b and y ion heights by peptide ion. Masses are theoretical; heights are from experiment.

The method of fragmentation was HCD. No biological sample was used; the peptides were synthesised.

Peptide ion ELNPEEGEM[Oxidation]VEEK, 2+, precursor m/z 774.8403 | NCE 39
```text
147.113 | 586 y1,
243.134 | 1000 b2,
276.155 | 736 y2,
357.177 | 80 b3,
405.198 | 621 y3,
504.266 | 517 y4,
548.229 | 115 y9^2+,
596.756 | 46 y10^2+,
651.302 | 333 y5,
780.344 | 57 y6,
837.366 | 402 y7,
966.408 | 322 y8,
1095.451 | 149 y9,
1192.504 | 253 y10
```

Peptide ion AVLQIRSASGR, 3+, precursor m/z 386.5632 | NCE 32
```text
171.113 | 100 b2,
175.119 | 90 y1,
317.175 | 20 y6^2+,
319.172 | 20 y3,
373.717 | 90 y7^2+,
390.210 | 20 y4,
437.746 | 200 y8^2+,
477.242 | 80 y5,
494.288 | 1000 y9^2+,
543.823 | 110 y10^2+
```

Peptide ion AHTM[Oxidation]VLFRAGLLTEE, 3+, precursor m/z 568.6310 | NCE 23
```text
148.060 | 1000 y1,
209.103 | 140 b2,
277.103 | 280 y2,
310.151 | 30 b3,
335.173 | 30 b6^2+,
378.151 | 190 y3,
457.186 | 20 b4,
486.758 | 50 b8^2+,
491.235 | 30 y4,
522.276 | 40 b9^2+,
550.787 | 160 b10^2+,
556.255 | 70 b5,
607.329 | 720 b11^2+,
663.871 | 930 b12^2+,
669.339 | 30 b6,
714.395 | 920 b13^2+,
778.916 | 830 b14^2+,
816.407 | 20 b7,
1035.547 | 20 y9,
1043.546 | 10 b9,
1213.651 | 30 b11
```

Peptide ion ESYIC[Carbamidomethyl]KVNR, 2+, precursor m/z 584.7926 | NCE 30
```text
175.119 | 80 y1,
217.082 | 110 b2,
289.162 | 110 y2,
338.682 | 140 y5^2+,
380.145 | 200 b3,
388.230 | 190 y3,
395.224 | 180 y6^2+,
476.755 | 330 y7^2+,
493.229 | 40 b4,
516.325 | 260 y4,
520.271 | 290 y8^2+,
676.356 | 1000 y5,
789.440 | 410 y6,
952.503 | 200 y7,
994.466 | 30 b8,
1039.535 | 40 y8
```

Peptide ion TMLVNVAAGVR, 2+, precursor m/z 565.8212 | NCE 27
```text
175.119 | 50 y1,
233.095 | 690 b2,
274.187 | 10 y2,
331.209 | 80 y3,
343.701 | 10 y7^2+,
346.180 | 530 b3,
393.235 | 20 y8^2+,
402.246 | 160 y4,
445.248 | 90 b4,
449.777 | 50 y9^2+,
473.283 | 520 y5,
515.297 | 30 y10^2+,
559.291 | 40 b5,
572.352 | 190 y6,
658.359 | 40 b6,
686.394 | 1000 y7,
729.396 | 10 b7,
785.463 | 750 y8,
898.547 | 740 y9,
1029.587 | 10 y10
```

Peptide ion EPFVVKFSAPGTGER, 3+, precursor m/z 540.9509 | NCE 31
```text
175.119 | 60 y1,
181.095 | 50 y3^2+,
304.162 | 20 y2,
308.656 | 1000 y6^2+,
344.175 | 30 y7^2+,
361.183 | 70 y3,
462.231 | 150 y4,
519.252 | 490 y5,
525.272 | 110 y10^2+,
574.807 | 70 y11^2+,
616.305 | 840 y6,
624.341 | 30 y12^2+,
687.342 | 70 y7,
697.875 | 60 y13^2+,
774.374 | 100 y8,
921.442 | 130 y9,
1049.537 | 20 y10
```

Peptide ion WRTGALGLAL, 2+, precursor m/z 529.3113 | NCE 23
```text
132.102 | 230 y1,
203.139 | 620 y2,
316.223 | 30 y3,
343.188 | 40 b2,
371.703 | 50 b7^2+,
373.245 | 40 y4,
428.245 | 530 b8^2+,
463.764 | 540 b9^2+,
486.329 | 30 y5,
572.294 | 60 b5,
685.378 | 130 b6,
715.435 | 30 y8,
742.399 | 310 b7,
855.484 | 1000 b8,
926.521 | 420 b9
```